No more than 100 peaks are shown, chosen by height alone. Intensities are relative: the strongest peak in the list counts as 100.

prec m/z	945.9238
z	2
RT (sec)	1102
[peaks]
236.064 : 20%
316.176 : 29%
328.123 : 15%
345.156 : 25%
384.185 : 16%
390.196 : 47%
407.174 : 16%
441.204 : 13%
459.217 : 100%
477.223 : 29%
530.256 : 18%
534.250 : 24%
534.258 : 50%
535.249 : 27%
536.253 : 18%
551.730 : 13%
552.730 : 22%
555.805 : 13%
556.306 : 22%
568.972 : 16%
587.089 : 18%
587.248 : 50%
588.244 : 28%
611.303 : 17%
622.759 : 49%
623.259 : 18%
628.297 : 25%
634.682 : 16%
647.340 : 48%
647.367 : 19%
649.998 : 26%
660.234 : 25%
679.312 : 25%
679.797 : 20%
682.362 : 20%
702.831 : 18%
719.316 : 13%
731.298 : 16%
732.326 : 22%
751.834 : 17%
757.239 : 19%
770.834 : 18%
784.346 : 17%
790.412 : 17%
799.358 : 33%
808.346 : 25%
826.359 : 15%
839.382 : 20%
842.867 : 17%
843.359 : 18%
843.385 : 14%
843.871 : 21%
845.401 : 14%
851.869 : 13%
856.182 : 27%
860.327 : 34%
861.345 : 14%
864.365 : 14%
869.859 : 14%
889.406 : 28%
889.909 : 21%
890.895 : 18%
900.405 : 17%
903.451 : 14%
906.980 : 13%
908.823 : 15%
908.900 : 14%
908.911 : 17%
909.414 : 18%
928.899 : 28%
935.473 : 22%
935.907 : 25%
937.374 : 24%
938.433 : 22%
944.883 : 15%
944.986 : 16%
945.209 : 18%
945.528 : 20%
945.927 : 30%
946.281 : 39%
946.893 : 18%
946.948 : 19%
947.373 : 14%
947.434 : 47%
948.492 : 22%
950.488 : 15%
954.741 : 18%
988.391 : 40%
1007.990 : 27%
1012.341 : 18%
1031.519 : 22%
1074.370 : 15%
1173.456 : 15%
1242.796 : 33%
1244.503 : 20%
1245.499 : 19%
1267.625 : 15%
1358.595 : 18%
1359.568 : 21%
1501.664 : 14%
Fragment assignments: 390.196 is y5, 477.223 is y6 +S, 534.250 is y7 +G, 647.340 is y8 +L, 903.451 is y12, 1031.519 is y13 +Q, 889.406 is y20^2, 587.248 is b5, 731.298 is b7 +GS, 860.327 is b8 +E, 988.391 is b9 +Q, 551.730 is b11^2 +GG, 1173.456 is b12 +A, 1244.503 is b13 +A, 622.759 is b13^2, 679.312 is b14^2 +L, 1501.664 is b16 +GS, 808.346 is b18^2 +GG, 851.869 is b19^2 +S, 459.217 is y6-18, 770.834 is b17-18^2, 799.358 is b18-18^2, 842.867 is b19-18^2, 945.927 is prec^2, 623.259 is b13^2 13C, 889.909 is y20^2 13C, 1245.499 is b13 13C
Suggested sequence: (ac)-ADRDSGSEQGGAALGSGGSLG - 0.99
Precursor mass error: -1.1 ppm
Explained intensity: 35%
Backbone bonds with an ion: 13 of 20
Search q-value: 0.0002
Source protein: Transcriptional activator protein Pur-alpha (Pura, P42669)
Protein positions: 2-22
Protein's organism: Mus musculus
Order not shown by the fragments: D2-S5, G6-S7, L20-G21

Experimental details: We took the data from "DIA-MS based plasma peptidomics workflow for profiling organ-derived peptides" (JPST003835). The sample comes from Mus musculus. Sample details: material: kidney; extract: endogenous peptide extract. Prep note: protease digestion skipped. Data were collected on timsTOF HT.